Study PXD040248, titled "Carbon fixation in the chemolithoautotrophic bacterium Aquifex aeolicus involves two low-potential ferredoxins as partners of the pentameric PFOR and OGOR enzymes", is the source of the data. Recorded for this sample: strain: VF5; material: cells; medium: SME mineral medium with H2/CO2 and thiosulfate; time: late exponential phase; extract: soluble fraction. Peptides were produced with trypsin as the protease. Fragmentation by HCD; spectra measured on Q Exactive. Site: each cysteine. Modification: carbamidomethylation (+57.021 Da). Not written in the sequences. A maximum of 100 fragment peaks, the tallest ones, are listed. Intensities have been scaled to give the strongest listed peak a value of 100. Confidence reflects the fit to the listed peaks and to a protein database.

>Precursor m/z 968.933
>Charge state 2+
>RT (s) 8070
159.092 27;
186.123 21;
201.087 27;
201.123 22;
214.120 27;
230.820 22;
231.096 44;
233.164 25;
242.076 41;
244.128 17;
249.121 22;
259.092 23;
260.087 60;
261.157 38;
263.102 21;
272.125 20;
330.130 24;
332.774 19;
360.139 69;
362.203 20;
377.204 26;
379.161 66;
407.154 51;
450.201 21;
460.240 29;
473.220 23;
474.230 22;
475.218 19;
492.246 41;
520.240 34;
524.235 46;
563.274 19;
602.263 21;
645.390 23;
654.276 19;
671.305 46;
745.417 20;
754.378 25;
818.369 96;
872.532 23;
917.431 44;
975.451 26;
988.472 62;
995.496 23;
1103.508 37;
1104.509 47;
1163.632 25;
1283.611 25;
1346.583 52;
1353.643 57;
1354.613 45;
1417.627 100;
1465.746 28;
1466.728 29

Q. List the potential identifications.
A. GSDFLADQDAVFFM[+15.9949]TEK - 0.99

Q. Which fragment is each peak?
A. 377.204 (y3), 524.235 (y4), 671.305 (y5), 818.369 (y6), 917.431 (y7), 988.472 (y8), 1103.508 (y9), 1346.583 (y11), 1417.627 (y12), 260.087 (b3), 407.154 (b4), 520.240 (b5), 460.240 (y4-CH4SO), 654.276 (y5-NH3), 754.378 (y6-CH4SO), 242.076 (b3-H2O), 379.161 (a4), 492.246 (a5), 1104.509 (y9 iso1)

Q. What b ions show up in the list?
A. b3, b4 and b5.

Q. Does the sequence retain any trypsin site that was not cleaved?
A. None present.

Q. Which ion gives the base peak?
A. Ion: y12. m/z: 1417.627. Corresponds to the last 12 residues (ADQDAVFFMTEK), charge 1+.

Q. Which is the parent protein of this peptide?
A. Succinate dehydrogenase flavoprotein subunit (frdA, O66855), residues 75 to 91.